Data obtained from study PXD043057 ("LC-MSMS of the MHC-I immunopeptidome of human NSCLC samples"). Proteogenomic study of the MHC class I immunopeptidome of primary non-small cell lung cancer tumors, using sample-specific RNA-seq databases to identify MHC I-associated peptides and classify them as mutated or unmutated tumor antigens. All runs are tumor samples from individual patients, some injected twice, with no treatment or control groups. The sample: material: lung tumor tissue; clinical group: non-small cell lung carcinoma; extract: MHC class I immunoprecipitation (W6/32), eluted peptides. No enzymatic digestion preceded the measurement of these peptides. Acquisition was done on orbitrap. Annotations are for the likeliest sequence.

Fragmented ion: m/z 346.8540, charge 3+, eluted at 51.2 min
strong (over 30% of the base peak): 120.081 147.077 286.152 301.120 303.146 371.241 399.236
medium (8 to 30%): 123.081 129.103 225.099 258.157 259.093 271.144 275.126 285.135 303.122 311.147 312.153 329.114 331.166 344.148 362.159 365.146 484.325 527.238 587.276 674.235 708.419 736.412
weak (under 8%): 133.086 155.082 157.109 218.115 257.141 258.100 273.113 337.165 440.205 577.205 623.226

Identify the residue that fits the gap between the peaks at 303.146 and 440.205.
The gap amounts to 137.059; the matching residue is histidine (H) at residue mass 137.059.

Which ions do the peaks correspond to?
mz,ion
303.146,y2 +HF
440.205,y3 +H
527.238,y4 +S
286.152,b2 +RE
399.236,b3 +L
736.412,b6 +LSH
285.135,y2-H2O
258.157,a2
371.241,a3
708.419,a6
225.099,int SH
275.126,int HH
344.148,int SHH-H2O
362.159,int SHH
120.081,imm F

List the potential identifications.
RELLSHHF (very strong, 99%)

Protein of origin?
Nuclear receptor coactivator 3 (NCOA3, Q9Y6Q9), residues 1231 to 1238.

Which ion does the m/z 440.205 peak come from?
Identity of m/z 440.205: y3 - the last 3 residues (HHF), charge 1+.

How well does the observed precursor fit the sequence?
The theoretical m/z is 346.8542, which gives an error of -0.5 ppm.

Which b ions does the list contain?
b2, b3 and b6.